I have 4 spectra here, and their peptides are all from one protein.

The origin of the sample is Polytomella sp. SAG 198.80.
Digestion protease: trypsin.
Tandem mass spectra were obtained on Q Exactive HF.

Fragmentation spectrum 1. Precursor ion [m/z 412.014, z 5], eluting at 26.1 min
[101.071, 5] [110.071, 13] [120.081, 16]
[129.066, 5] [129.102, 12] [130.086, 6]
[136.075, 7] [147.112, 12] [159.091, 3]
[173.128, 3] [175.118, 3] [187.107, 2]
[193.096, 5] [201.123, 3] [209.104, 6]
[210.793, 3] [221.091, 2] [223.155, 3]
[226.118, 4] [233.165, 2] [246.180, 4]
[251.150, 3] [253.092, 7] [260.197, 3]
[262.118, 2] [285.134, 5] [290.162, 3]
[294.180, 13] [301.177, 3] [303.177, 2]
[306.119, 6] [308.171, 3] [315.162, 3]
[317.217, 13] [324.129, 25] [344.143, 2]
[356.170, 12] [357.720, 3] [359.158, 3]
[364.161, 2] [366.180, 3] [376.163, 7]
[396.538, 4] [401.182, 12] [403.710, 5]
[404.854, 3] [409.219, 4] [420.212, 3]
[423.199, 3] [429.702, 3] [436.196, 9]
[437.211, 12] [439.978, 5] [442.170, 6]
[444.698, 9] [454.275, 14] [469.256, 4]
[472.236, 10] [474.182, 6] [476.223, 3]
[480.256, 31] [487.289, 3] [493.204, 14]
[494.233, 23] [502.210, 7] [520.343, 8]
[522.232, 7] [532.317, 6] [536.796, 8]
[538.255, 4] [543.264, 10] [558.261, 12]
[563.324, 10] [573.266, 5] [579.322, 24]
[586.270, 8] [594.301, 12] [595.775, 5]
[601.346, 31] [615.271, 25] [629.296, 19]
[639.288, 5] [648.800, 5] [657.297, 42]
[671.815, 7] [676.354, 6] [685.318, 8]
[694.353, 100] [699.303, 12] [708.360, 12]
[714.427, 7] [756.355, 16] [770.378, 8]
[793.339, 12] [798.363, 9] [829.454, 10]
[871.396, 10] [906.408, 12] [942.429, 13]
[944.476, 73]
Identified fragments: 147.112 y1, 246.180 y2, 317.217 y3, 454.275 y4, 601.346 y5, 301.177 y5(2+), 201.123 y5(3+), 714.427 y6, 357.720 y6(2+), 829.454 y7, 944.476 y8, 536.796 y9(2+), 594.301 y10(2+), 396.538 y10(3+), 437.211 b4, 770.378 b7, 671.815 b12(2+), 129.102 y1-18, 130.086 y1-17, 409.219 a4, 308.171 int. HIG, 324.129 int. ADH, 344.143 int. DDI, 356.170 int. FHA, 359.158 int. DKD, 423.199 int. DHIG, 469.256 int. IFHA, 472.236 int. KDDI, 474.182 int. DKDD, 110.071 imm(H), 120.081 imm(F), 136.075 imm(Y)
Shortlist:
1) LADHIGYVDKDDIFHAVK (0.99)

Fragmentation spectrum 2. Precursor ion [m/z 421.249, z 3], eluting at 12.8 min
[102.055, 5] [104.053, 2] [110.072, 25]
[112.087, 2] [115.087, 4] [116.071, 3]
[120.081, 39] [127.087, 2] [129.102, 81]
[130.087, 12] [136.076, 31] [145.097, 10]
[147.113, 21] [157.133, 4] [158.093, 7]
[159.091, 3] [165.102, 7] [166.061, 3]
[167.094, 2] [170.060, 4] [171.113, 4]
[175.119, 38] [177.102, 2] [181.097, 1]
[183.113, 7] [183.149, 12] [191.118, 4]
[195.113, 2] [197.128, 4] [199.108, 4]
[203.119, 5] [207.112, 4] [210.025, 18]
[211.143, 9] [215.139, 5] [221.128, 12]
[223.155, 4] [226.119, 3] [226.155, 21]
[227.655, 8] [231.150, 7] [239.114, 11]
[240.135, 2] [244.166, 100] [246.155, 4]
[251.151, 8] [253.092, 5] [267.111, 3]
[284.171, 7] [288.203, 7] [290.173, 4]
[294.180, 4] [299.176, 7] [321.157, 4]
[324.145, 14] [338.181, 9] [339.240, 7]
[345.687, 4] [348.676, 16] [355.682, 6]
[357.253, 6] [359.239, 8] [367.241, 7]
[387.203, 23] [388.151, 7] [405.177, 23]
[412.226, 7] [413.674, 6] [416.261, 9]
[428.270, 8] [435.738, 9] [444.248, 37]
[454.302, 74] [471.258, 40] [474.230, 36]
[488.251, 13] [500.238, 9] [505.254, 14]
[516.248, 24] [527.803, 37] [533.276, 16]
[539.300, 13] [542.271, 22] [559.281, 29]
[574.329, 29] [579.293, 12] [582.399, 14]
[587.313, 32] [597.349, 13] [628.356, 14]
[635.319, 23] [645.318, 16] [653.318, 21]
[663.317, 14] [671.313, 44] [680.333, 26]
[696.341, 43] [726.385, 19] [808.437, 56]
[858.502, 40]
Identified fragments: 147.113 y1, 244.166 y2, 357.253 y3, 454.302 y4, 227.655 y4(2+), 582.399 y5, 858.502 y7, 533.276 b4, 680.333 b5, 808.437 b6, 129.102 y1-18, 130.087 y1-17, 226.155 y2-18, 339.240 y3-18, 387.203 b3-17, 516.248 b4-17, 663.317 b5-17, 444.248 b7-18(2+), 405.177 int. FQE, 102.055 imm(E), 120.081 imm(F)
Shortlist:
1) KFQEFKPLPK (0.99)

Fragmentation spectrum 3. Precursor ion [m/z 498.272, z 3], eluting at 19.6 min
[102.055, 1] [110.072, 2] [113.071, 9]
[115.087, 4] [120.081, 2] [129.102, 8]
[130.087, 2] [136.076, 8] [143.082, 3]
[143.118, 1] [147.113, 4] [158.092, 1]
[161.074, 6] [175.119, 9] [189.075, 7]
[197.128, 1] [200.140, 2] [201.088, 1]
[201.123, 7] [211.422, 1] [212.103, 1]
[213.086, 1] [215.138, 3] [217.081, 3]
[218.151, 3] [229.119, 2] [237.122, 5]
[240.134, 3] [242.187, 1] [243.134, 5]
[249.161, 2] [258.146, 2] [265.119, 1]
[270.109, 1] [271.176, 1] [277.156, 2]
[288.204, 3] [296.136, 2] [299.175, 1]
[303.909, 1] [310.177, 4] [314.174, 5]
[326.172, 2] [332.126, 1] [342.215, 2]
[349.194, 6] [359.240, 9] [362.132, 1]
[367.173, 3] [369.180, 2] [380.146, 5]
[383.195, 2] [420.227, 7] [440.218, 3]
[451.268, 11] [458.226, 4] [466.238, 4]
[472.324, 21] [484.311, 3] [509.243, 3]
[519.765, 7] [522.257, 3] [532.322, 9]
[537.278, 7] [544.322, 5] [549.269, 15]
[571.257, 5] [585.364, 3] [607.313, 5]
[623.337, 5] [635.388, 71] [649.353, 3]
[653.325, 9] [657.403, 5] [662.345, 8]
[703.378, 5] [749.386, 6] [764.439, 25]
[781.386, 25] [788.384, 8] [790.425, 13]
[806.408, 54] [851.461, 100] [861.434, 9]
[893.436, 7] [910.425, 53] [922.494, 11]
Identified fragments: 175.119 y1, 288.204 y2, 451.268 y3, 653.325 y5, 781.386 y6, 910.425 y7, 519.765 y8(2+), 229.119 b2, 158.092 y1-17, 271.176 y2-17, 549.269 y4-17, 201.123 a2, 484.311 int. EIIK, 102.055 imm(E), 136.076 imm(Y)
Shortlist:
1) VEIIKEQSDYLR (0.99)
Looks chimeric with: AASEYLLAR, 2+, precursor 497.27. Ions: 143.082 b2, 359.240 y3, 472.324 y4, 635.388 y5, 851.461 y7, 922.494 y8

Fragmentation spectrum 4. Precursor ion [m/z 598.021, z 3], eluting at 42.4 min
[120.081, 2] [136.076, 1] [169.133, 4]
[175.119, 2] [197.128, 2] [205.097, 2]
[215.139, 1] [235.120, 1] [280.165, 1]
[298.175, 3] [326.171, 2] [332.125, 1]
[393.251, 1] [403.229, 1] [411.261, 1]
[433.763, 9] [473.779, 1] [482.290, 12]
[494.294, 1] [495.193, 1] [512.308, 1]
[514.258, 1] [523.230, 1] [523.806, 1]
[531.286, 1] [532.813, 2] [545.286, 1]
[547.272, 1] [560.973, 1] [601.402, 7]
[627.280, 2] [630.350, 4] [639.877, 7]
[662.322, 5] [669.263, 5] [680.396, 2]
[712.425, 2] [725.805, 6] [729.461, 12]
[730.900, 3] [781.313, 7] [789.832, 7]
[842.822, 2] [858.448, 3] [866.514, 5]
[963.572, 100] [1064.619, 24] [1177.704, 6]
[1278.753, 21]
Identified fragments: 175.119 y1, 601.402 y5, 729.461 y6, 866.514 y7, 433.763 y7(2+), 963.572 y8, 482.290 y8(2+), 1064.619 y9, 532.813 y9(2+), 1177.704 y10, 1278.753 y11, 639.877 y11(2+), 205.097 b2, 473.779 y8-17(2+), 523.806 y9-18(2+), 169.133 int. PV-28, 197.128 int. PV, 215.139 int. TL, 235.120 int. PH, 280.165 int. PVT-18, 298.175 int. PVT, 411.261 int. IPVT, 512.308 int. PVTLT, 120.081 imm(F)
Shortlist:
1) FGIPVTLTPHQSIILR (0.99)

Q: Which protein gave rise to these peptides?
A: assimilatory sulfite reductase (ferredoxin) (PPAR00522_LOCUS3157, A0A7S0UMK6, Polytomella parva).

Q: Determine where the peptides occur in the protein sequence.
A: VEIIKEQSDYLR (56-67), LADHIGYVDKDDIFHAVK (326-343), KFQEFKPLPK (386-395), FGIPVTLTPHQSIILR (438-453).

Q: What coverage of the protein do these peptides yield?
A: Coverage: 56 of 642 residues, 9%.